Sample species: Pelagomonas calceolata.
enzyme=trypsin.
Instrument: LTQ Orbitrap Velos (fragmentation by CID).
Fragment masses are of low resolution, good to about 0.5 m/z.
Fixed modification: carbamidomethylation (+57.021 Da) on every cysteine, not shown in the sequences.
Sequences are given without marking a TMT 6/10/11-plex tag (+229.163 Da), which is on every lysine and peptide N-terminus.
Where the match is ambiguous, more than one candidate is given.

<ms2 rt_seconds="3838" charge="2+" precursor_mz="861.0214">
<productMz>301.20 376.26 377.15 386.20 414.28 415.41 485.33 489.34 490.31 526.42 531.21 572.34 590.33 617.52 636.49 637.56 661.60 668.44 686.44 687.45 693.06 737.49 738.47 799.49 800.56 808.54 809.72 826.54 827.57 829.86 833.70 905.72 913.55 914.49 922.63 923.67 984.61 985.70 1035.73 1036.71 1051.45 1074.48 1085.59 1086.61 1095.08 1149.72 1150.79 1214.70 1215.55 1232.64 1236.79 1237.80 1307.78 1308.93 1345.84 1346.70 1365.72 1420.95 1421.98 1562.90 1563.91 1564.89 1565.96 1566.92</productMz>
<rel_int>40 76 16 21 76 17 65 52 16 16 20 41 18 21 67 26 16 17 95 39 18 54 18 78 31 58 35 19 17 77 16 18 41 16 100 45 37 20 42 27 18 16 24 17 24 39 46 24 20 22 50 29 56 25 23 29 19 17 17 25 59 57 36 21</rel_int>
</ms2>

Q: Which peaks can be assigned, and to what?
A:
ion	m/z
b1	301.20
y1	376.26
y1 M+1	377.15
a2	386.20
b2	414.28
b2 M+1	415.41
b3	485.33
y2	489.34
y2 M+1	490.31
b4	572.34
y3	636.49
y3 M+1	637.56
b5-H2O	668.44
b5	686.44
b5 M+1	687.45
y4	737.49
y4 M+1	738.47
b6	799.49
b6 M+1	800.56
y5	808.54
y5 M+1	809.72
b7	913.55
b7 M+1	914.49
y6	922.63
y6 M+1	923.67
b8	984.61
b8 M+1	985.70
y7	1035.73
y7 M+1	1036.71
b9	1085.59
b9 M+1	1086.61
y8	1149.72
b10-H2O	1214.70
b10-H2O M+1	1215.55
b10	1232.64
y9	1236.79
y9 M+1	1237.80
y10	1307.78
y10 M+1	1308.93
b11	1345.84
y11	1420.95
y11 M+1	1421.98

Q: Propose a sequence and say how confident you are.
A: ALASNINATFLK
Confidence: 0.99

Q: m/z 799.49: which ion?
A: The identity of the m/z 799.49 peak is b6: the first 6 residues (ALASNI), charge 1+.